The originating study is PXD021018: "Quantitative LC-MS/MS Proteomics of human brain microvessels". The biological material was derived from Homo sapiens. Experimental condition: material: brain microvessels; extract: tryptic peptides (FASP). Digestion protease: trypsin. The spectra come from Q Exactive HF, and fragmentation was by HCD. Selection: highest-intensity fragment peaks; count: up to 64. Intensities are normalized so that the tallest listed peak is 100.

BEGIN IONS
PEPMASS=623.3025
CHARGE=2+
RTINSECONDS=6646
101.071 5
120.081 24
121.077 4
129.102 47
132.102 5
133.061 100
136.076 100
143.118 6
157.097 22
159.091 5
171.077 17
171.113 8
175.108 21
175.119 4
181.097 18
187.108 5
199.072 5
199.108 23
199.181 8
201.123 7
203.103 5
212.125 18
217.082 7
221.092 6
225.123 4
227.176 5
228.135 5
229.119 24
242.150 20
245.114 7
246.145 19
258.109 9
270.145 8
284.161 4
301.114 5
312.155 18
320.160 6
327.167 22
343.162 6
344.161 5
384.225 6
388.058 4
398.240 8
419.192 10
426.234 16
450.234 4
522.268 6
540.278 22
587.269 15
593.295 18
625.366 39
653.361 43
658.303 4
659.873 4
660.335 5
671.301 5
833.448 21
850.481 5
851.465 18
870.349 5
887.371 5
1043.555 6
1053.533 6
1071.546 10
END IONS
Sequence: DTLQEANDILN
Reliability: 0.99
Mods: none
Molecular formula: C51H84N14O22
Monoisotopic mass: 1244.5885 Da
Mass error: +1.6 ppm
Cleavages seen: 6 of 10
Taxon: Homo sapiens
Neutral mass: 1244.590 Da
Termini: one end was not made by the enzyme
Residues the ladder does not order: D1-T2, L3-E5, N7-D8
Matched peaks: 101.071 [immonium Q]; 133.061 [y1+]; 199.072 [b2-H2O+]; 217.082 [b2+]; 228.135 [y2-H2O+]; 229.119 [y2-NH3+]; 246.145 [y2+]; 301.114 [AND internal]; 312.155 [b3-H2O+]; 343.162 [NDI internal]; 587.269 [b5+]; 658.303 [b6+]; 870.349 [b8-NH3+]; 887.371 [b8+]